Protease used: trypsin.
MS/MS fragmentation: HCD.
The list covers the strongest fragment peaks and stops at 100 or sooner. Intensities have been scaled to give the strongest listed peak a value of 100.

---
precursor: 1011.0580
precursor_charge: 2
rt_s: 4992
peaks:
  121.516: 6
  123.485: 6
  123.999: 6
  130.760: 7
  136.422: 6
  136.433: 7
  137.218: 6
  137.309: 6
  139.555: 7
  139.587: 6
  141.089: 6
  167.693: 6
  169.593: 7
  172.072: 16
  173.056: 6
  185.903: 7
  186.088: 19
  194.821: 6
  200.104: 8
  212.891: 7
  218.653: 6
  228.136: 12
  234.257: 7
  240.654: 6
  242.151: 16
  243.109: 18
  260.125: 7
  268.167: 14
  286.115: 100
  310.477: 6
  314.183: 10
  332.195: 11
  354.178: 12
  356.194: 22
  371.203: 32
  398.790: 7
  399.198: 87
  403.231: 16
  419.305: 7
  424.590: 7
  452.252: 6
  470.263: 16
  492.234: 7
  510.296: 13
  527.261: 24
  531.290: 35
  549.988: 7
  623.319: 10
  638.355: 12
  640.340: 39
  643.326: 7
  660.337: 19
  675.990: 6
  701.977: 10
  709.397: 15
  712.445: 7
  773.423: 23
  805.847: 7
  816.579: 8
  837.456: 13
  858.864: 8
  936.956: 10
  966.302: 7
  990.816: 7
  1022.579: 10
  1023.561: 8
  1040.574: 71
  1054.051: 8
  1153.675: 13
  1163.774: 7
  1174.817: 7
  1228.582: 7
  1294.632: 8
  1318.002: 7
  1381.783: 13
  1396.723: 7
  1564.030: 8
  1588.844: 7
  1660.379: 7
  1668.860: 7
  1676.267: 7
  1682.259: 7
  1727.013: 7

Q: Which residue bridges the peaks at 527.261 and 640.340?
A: The residue mass of leucine or isoleucine (L/I) is 113.084, which matches the gap of 113.079.

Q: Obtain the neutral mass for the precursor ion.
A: Multiplying (m/z − 1.00728) by 2 gives a neutral mass of 2020.101 Da.

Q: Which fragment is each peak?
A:
332.195,y3 +QGK
403.231,y4 +A
531.290,y6 +GA
660.337,y7 +E
773.423,y8 +I
1040.574,y11 +PGI
1153.675,y12 +L
1381.783,y14 +LD
172.072,b2 +(carb)-GA
286.115,b3 +N
399.198,b4 +I
527.261,b5 +Q
640.340,b6 +L
314.183,y3-H2O
1022.579,y11-H2O
1023.561,y11-NH3
623.319,b6-NH3
371.203,a4
186.088,int. AN
200.104,int. AQ
228.136,int. NI
242.151,int. IQ
268.167,int. LPG
356.194,int. NIQ
470.263,int. QLLD
510.296,int. PGIIE

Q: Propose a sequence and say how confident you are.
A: (carb)-GANIQLLDLPGIIEGAAQGK
Est. probability: 99%

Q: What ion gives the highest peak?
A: m/z 286.115, ion b3, the first 3 residues (GAN), charge 1+.